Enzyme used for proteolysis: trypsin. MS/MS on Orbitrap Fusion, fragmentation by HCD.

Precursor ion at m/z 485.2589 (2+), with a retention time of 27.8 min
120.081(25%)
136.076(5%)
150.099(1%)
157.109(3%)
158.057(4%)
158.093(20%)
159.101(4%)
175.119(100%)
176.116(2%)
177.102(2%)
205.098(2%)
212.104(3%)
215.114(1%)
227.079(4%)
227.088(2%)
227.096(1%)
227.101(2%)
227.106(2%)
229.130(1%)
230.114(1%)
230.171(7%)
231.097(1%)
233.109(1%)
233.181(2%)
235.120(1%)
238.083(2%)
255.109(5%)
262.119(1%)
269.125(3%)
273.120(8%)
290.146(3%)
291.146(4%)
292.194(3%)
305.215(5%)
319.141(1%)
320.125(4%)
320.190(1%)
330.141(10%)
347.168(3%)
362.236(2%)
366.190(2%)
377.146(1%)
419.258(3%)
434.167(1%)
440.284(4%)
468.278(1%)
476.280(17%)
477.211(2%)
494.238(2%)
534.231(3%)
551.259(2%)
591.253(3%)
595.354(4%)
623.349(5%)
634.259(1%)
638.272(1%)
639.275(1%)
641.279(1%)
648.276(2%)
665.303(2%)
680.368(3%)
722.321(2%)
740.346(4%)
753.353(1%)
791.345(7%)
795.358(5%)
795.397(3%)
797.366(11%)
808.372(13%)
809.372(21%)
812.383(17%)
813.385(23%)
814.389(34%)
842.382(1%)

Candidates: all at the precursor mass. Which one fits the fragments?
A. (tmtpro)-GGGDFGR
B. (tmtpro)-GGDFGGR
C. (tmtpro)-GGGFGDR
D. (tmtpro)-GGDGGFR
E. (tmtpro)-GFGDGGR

Candidate C, (tmtpro)-GGGFGDR.

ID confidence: firm, 99%
Peak labels: 120.081 (imm. F), 157.109 (y(1)-H2O), 158.093 (y(1)-NH3), 175.119 (y(1)), 177.102 (int. GF-CO), 205.098 (int. GF), 262.119 (int. GGF), 273.120 (y(2)-NH3), 290.146 (y(2)), 305.215 (tag ion), 319.141 (int. GGFG), 320.125 (int. FGD), 330.141 (y(3)-NH3), 347.168 (y(3)), 362.236 (b(1)), 377.146 (int. GFGD), 419.258 (b(2)), 476.280 (b(3)), 477.211 (y(4)-NH3), 494.238 (y(4)), 534.231 (y(5)-NH3), 551.259 (y(5)), 591.253 (y(6)-NH3), 595.354 (a(4)), 623.349 (b(4)), 680.368 (b(5)), 795.397 (b(6))